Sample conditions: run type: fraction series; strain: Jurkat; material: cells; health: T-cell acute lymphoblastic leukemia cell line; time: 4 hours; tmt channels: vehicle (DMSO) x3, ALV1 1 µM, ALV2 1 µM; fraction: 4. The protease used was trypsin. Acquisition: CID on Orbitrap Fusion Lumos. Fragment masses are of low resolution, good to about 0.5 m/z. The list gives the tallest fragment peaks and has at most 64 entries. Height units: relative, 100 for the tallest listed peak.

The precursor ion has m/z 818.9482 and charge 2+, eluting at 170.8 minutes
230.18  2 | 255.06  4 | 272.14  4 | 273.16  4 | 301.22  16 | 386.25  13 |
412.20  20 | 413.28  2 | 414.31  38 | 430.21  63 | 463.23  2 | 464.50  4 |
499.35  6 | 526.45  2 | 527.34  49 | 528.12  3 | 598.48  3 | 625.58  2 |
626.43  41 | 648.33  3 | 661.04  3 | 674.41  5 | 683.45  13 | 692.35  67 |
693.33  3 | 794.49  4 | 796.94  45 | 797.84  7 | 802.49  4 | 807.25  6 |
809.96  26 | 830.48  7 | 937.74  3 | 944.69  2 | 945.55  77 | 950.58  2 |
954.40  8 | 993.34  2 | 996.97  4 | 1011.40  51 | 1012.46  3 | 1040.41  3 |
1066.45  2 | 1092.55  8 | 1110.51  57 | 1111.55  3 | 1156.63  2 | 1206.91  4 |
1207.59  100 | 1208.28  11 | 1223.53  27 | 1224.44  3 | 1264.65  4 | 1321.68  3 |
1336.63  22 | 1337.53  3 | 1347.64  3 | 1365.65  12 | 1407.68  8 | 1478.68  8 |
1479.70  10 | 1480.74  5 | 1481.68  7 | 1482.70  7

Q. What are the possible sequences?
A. [TMT6plex]-ALIVGFDFDGTPR
Probability correct: 0.99
Lower-ranked matches: none

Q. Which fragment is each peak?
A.
* 1207.59 = b9
* 945.55 = b7
* 692.35 = y6
* 430.21 = y4
* 1110.51 = y10
* 1011.40 = y9
* 527.34 = b3
* 626.43 = b4
* 414.31 = b2
* 1223.53 = y11
* 809.96 = parent-H2O²⁺
* 1336.63 = y12
* 412.20 = y4-H2O
* 301.22 = b1
* 683.45 = b5
* 386.25 = a2
* 1365.65 = b11
* 954.40 = y8
* 830.48 = b6
* 499.35 = a3
* 807.25 = y7
* 802.49 = a6
* 273.16 = a1
* 255.06 = y2-NH3
* 272.14 = y2
* 1264.65 = b10
* 1347.64 = b11-H2O
* 1337.53 = y12 M+1
* 693.33 = y6 M+1
* 1012.46 = y9 M+1
* 598.48 = a4
* 1224.44 = y11 M+1
* 1111.55 = y10 M+1
* 993.34 = y9-H2O

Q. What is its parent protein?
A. Proteasome subunit alpha type-7 (PSMA7, O14818), residues 131 to 143.